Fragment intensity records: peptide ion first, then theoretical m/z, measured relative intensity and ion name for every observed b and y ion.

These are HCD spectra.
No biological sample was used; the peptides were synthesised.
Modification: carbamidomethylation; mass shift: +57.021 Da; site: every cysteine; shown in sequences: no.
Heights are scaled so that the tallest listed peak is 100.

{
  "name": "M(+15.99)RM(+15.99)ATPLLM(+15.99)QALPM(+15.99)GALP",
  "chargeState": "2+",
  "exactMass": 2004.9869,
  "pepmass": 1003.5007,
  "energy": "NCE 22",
  "mz_values": [229.155, 522.216, 601.301, 623.264, 646.812, 703.354, 714.385, 751.880, 825.398, 833.401, 853.908, 889.427, 945.969, 946.485, 1060.517, 1093.520, 1221.579, 1292.616, 1383.737, 1405.700],
  "intensity_values": [1, 2, 31, 11, 3, 3, 3, 1, 4, 3, 3, 36, 100, 70, 1, 3, 1, 4, 4, 32],
  "label": ["y2", "b4", "y6", "b5", "b11^2", "b12^2", "y7", "b13^2", "b14^2", "b7", "b15^2", "b16^2", "b17^2", "b8", "y10", "b9", "b10", "b11", "y13", "b12"]
}

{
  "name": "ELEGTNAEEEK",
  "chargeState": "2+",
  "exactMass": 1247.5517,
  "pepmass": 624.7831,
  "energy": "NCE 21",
  "mz_values": [147.113, 243.134, 372.177, 503.720, 605.278, 719.321, 877.390, 1006.432],
  "intensity_values": [20, 88, 33, 41, 23, 65, 100, 90],
  "label": ["y1", "b2", "b3", "y9^2", "y5", "y6", "y8", "y9"]
}

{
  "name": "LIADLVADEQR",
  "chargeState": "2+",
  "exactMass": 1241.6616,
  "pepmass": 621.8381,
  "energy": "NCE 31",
  "mz_values": [175.119, 227.175, 298.213, 303.178, 413.239, 432.220, 526.324, 547.247, 565.296, 618.284, 717.353, 830.437, 945.464, 1016.501, 1129.585],
  "intensity_values": [26, 53, 8, 11, 24, 15, 4, 13, 3, 66, 49, 26, 30, 100, 5],
  "label": ["y1", "b2", "b3", "y2", "b4", "y3", "b5", "y4", "y10^2", "y5", "y6", "y7", "y8", "y9", "y10"]
}

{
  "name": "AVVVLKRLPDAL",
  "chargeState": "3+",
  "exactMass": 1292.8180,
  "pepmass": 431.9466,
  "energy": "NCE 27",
  "mz_values": [132.102, 171.113, 203.139, 270.181, 369.250, 406.753, 415.219, 463.295, 482.334, 512.829, 528.303, 546.350, 562.364, 581.869, 611.898, 684.404, 812.499, 925.583, 1024.651],
  "intensity_values": [7, 21, 2, 5, 1, 2, 2, 16, 1, 23, 1, 5, 100, 2, 9, 4, 6, 13, 2],
  "label": ["y1", "b2", "y2", "b3", "b4", "y7^2", "y4", "y8^2", "b5", "y9^2", "y5", "b10^2", "y10^2", "b11^2", "y11^2", "y6", "y7", "y8", "y9"]
}

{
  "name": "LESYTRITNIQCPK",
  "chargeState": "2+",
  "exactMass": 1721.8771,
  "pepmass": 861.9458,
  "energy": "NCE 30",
  "mz_values": [147.113, 243.134, 244.166, 330.166, 404.196, 532.255, 539.780, 565.311, 596.322, 615.835, 645.339, 660.351, 697.366, 740.367, 740.882, 750.378, 759.382, 788.893, 805.404, 860.429, 964.510, 973.514, 1078.553, 1129.615, 1191.637, 1230.662, 1319.695, 1479.726, 1480.758],
  "intensity_values": [12, 14, 100, 4, 49, 12, 4, 1, 3, 1, 5, 2, 2, 4, 30, 7, 5, 1, 5, 9, 7, 4, 17, 2, 20, 2, 37, 34, 30],
  "label": ["y1", "b2", "y2", "b3", "y3", "y4", "b9^2", "y9^2", "b10^2", "y10^2", "y5", "b11^2", "y11^2", "b12^2", "y12^2", "b6", "y6", "b13^2", "y13^2", "y7", "b8", "y8", "b9", "y9", "b10", "y10", "b11", "b12", "y12"]
}

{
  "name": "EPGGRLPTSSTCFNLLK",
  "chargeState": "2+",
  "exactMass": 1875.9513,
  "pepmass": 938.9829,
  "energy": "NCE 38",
  "mz_values": [147.113, 227.103, 260.197, 373.281, 487.324, 497.247, 610.331, 622.290, 752.846, 982.495, 1083.543, 1243.574, 1267.635, 1390.642, 1504.685],
  "intensity_values": [100, 6, 89, 32, 19, 26, 19, 8, 4, 12, 25, 24, 7, 5, 27],
  "label": ["y1", "b2", "y2", "y3", "y4", "b5", "b6", "b12^2", "b14^2", "b10", "b11", "b12", "y11", "b13", "b14"]
}

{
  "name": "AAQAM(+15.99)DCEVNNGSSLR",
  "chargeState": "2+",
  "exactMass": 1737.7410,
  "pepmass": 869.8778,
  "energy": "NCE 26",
  "mz_values": [143.081, 175.119, 271.140, 288.203, 342.177, 375.235, 462.267, 489.213, 519.289, 604.240, 633.331, 699.293, 734.811, 747.374, 764.270, 798.841, 834.359, 846.443, 893.313, 975.485, 992.381, 1135.516, 1220.467, 1250.543, 1397.578, 1468.615],
  "intensity_values": [10, 24, 47, 10, 36, 21, 11, 21, 42, 16, 33, 5, 20, 100, 10, 24, 3, 45, 18, 29, 24, 32, 4, 60, 32, 23],
  "label": ["b2", "y1", "b3", "y2", "b4", "y3", "y4", "b5", "y5", "b6", "y6", "y12^2", "y13^2", "y7", "b7", "y14^2", "y15^2", "y8", "b8", "y9", "b9", "y10", "b11", "y11", "y12", "y13"]
}